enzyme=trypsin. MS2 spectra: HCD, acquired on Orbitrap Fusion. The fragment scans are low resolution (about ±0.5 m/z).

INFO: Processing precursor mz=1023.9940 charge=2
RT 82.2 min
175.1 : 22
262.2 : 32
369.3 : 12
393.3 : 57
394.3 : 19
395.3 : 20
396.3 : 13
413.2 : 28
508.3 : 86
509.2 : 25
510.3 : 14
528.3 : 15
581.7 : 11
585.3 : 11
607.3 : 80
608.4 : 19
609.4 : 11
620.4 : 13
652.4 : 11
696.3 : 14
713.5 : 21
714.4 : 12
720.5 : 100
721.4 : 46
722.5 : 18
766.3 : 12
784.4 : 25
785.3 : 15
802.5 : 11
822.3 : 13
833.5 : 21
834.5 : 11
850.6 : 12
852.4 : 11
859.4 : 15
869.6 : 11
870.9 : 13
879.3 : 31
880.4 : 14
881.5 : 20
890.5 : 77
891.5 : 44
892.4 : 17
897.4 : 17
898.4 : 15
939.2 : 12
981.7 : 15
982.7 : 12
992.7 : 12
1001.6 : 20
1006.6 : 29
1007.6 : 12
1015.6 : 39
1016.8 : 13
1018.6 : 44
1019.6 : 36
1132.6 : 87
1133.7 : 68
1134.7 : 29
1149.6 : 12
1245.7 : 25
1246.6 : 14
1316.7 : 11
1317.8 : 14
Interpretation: GGGTGTN[Deamidated]GQALNQGIIVDMSR
Probability correct: 0.95
PTMs: deamidation on N7; Formula: C82H139N27O32S; Monoisotopic mass: 2045.9800 Da; Mass error: -3.2 ppm; Matched intensity: 66%; Backbone bonds with an ion: 13 of 20; Neutral mass: 2045.973 Da; Stretches of unproven order: G1-G5, T6-Q9
What each peak is: {"y1": 175.1, "y2": 262.2, "y3": 393.3, "y3+i": 394.3, "b6-H2O": 413.2, "y4": 508.3, "y4+i": 509.2, "b7-H2O": 528.3, "b8-H2O": 585.3, "y5": 607.3, "y5+i": 608.4, "y6": 720.5, "y6+i": 721.4, "b10-H2O": 784.4, "b10": 802.5, "y7": 833.5, "y7+i": 834.5, "y16^2": 859.4, "y8": 890.5, "y8+i": 891.5, "b11-H2O": 897.4, "y9-NH3": 1001.6, "y9": 1018.6, "y9+i": 1019.6, "y10": 1132.6, "y10+i": 1133.7, "y11": 1245.7, "y11+i": 1246.6, "y12": 1316.7}